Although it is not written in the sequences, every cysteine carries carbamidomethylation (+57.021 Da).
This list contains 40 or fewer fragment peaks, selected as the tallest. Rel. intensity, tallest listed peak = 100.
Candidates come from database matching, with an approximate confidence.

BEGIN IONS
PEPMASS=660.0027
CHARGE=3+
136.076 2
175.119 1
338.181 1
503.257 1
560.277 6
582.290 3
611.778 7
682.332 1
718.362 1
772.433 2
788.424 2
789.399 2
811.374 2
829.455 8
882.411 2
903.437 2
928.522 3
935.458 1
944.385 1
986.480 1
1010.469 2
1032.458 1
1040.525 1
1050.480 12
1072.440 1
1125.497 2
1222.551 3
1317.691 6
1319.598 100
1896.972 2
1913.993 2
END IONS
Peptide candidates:
- RQFASQANM[+15.9949]VGPWIQTK, 0.90
Modified residues: oxidation on M9; Formula: C87H136N26O25S; Theoretical neutral mass: 1976.9891 Da; Cleavages seen: 6 of 16; Taxon: Mus musculus; Order taken from the database: R1-Q6, P12-K17
Peaks accounted for: 772.433 y6; 829.455 y7; 928.522 y8; 718.362 b6; 789.399 b7; 903.437 b8; 1050.480 b9; 986.480 b9-CH4SO; 1032.458 b9-H2O

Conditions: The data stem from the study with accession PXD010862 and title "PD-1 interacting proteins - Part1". The sample was taken from Mus musculus. Short-term expanded CD4+ T cells were lysed in n-dodecyl-β-maltoside buffer. Affinity purification was on Strep-Tactin beads with D-biotin elution, then tryptic digestion. Analysis was on an Orbitrap Fusion Lumos using DDA HCD for the spectral library and SWATH-MS for quantification. Sample conditions: material: CD4+ effector T cells; extract: Strep-Tactin affinity purification of PD-1 complexes. Digestion enzyme: trypsin. Mass spectrometer: Orbitrap Fusion Lumos. Fragment m/z values are singly charged equivalents where a charge could be assigned, and as recorded otherwise.